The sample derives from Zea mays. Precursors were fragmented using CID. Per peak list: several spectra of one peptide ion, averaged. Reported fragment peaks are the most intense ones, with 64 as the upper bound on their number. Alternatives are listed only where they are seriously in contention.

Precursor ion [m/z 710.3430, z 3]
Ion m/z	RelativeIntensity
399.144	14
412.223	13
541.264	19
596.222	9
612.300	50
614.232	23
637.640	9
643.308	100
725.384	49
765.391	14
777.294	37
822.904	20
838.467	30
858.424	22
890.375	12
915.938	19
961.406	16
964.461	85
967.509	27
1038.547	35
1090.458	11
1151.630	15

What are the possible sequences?
SNPDADSQYLAELLAEHQK - 99%

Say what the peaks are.
399.144,internal PDAD
412.223,y3
541.264,y4
612.300,y5
614.232,internal PDADSQ
643.308,y17+++
725.384,y6
765.391,y13++
822.904,y14++
838.467,y7
858.424,y15++
915.938,y16++
964.461,y17++
967.509,y8
1038.547,y9
1151.630,y10